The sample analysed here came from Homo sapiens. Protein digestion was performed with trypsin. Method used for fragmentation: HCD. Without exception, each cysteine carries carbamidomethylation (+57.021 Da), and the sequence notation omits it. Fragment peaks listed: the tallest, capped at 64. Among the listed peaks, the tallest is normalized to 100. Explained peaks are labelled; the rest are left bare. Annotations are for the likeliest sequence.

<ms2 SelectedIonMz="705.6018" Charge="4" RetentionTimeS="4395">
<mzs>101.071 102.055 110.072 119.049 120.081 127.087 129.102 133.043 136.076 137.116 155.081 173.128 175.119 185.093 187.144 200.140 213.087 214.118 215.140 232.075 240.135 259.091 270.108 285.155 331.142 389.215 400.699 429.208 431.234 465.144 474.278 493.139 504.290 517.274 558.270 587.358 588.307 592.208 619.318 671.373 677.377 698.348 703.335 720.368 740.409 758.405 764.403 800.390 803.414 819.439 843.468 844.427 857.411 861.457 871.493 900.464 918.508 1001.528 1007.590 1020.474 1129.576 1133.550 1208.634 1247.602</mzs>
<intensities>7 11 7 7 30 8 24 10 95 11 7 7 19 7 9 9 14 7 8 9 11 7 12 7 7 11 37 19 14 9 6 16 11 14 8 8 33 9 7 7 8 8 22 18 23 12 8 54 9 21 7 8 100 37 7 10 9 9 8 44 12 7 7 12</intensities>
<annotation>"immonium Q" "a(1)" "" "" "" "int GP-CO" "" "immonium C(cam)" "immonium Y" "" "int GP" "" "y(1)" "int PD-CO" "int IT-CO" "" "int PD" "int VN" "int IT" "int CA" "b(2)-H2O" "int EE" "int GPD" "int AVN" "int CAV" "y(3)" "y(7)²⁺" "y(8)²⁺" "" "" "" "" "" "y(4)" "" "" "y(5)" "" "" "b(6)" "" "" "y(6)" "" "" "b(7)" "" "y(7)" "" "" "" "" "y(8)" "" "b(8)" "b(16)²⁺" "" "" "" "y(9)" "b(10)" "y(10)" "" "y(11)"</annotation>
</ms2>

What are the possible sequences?
EKITAQSIEELCAVNLYGPDAQVDR
Conf.: almost certain

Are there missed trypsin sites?
1, after K2.

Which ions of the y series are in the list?
y1, y3, y4, y5, y6, y7, y8, y9, y10 and y11.